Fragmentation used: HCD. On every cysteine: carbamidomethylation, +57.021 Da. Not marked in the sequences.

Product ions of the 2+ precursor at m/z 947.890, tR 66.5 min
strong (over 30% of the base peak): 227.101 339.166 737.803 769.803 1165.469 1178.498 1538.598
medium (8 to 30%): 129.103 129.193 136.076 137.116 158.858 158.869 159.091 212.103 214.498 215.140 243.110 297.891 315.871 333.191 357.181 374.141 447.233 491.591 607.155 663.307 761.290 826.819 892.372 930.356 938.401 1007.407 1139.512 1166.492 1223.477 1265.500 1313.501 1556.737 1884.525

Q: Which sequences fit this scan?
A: ELNPEM[Oxidation]GTDNDSENWK
Certainty: 0.99

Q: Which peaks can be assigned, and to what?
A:
| m/z | ion |
|---|---|
| 129.103 | y1-H2O |
| 159.091 | imm W |
| 212.103 | int NP |
| 215.140 | a2 |
| 227.101 | int PE |
| 333.191 | y2 |
| 339.166 | b3-H2O |
| 357.181 | b3 |
| 447.233 | y3 |
| 663.307 | y5 |
| 737.803 | y13-CH4SO++ |
| 761.290 | y13-NH3++ |
| 769.803 | y13++ |
| 826.819 | y14++ |
| 892.372 | y7 |
| 1007.407 | y8 |
| 1165.469 | y10 |
| 1538.598 | y13 |

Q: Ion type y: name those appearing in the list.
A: y2, y3, y5, y7, y8, y10, y13 and y14.

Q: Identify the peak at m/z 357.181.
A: Identity of m/z 357.181: b3 - the first 3 residues (ELN), charge 1+.

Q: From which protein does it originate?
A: L-lactate dehydrogenase B chain (LDHB, P07195), residues 214 to 229.

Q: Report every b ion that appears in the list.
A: b3.